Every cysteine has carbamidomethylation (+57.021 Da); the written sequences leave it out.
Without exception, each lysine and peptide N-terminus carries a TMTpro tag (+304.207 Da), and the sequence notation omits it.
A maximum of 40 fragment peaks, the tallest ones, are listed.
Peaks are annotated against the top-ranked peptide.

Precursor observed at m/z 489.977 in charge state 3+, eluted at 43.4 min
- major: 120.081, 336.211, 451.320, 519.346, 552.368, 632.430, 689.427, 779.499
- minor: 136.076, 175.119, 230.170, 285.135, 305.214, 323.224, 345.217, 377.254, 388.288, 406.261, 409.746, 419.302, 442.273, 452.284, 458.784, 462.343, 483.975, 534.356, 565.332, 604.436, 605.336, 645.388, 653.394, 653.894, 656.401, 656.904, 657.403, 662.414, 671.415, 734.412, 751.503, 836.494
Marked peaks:
  451.320 y1 +K
  552.368 y2 +T
  689.427 y3 +H
  345.217 y3++
  836.494 y4 +F
  406.261 b1 +T
  519.346 b2 +I
  632.430 b3 +I
  779.499 b4 +F
  458.784 b5++ +H
  534.356 y2-H2O
  671.415 y3-H2O
  336.211 y3-H2O++
  409.746 y4-H2O++
  604.436 a3
  751.503 a4
  483.975 p-H2O+++
  285.135 internal FH
  120.081 imm. F
  305.214 whole tag
Matches:
* TIIFHTK | secure
Modifications: only the fixed ones | Calculated mass: 1466.9106 Da | Bonds covered: 6 of 6 | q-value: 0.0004 | Protein's organism: Mus musculus

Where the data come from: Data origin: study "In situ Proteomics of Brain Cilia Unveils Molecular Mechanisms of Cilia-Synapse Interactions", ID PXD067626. The sample was prepared from Mus musculus. Recorded for this sample: extract: streptavidin-enriched biotinylated proteins; fraction: fraction 10. Protein digestion was performed with trypsin. Precursor fragmentation: HCD.